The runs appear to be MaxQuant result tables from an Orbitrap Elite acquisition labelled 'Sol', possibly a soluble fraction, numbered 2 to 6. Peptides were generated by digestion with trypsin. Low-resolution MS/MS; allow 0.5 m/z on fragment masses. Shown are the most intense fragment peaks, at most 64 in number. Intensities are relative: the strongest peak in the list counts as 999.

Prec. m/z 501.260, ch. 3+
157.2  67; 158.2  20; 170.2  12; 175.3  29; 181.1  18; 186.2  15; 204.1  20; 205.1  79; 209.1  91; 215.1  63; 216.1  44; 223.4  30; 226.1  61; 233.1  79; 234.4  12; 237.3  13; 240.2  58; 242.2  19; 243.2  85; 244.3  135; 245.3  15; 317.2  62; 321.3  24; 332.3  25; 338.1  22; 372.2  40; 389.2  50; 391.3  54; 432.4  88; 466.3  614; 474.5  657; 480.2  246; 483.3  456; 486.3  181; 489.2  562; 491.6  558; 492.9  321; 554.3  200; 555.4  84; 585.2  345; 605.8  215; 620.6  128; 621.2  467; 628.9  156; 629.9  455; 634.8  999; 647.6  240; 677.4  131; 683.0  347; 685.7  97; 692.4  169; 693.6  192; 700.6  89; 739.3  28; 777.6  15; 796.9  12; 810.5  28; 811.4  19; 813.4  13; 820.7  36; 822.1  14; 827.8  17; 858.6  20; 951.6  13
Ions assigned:
y2 244.3
y6 692.4
y7 820.7
y8²⁺ 474.5
y11²⁺ 647.6
y12²⁺ 683.0
b2 209.1
b5 554.3
b7 810.5
b9²⁺ 491.6
b11²⁺ 629.9
y2-H2O 226.1
b8-H2O²⁺ 432.4
b5 iso1 555.4
Putative peptide: HASEEQKATYLPK
Estimated confidence: 99%
Other contenders: none found
Calculated mass: 1500.7573 Da | Intensity explained: 33% | Cleavages seen: 7 of 12